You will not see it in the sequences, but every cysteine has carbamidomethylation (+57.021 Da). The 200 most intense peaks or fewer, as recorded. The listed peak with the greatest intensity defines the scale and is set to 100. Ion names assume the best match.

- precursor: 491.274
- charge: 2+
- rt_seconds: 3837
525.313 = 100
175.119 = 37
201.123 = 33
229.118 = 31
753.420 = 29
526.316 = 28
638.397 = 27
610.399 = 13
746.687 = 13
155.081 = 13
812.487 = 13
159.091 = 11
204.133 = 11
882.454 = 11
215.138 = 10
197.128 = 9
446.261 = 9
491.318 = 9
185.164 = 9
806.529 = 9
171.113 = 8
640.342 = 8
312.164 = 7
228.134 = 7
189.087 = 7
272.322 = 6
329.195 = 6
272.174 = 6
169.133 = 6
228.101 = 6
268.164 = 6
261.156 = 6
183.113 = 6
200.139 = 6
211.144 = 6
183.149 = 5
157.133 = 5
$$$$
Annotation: y_1 +R (175.12), y_2 +P (272.17), y_3 +G (329.20), y_5 +PV (525.31), y_6 +D (640.34), y_7 +I (753.42), y_8 +E (882.45), b_2 +VE (229.12), y_3-NH3 (312.16), a_2 (201.12), internal GP (155.08), internal PV-CO (169.13), internal PV (197.13), y_5 isotope (526.32)
Peptide call: VEIDPVGPR
Confidence: 99%
Could also be: none found
Mods: none; Backbone bonds with an ion: 7 of 8; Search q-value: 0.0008; Order not shown by the fragments: P5-V6

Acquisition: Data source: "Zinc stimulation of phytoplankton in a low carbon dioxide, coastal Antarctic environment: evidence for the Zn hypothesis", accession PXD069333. Digestion: trypsin. Mass spectrometer used: Orbitrap Fusion.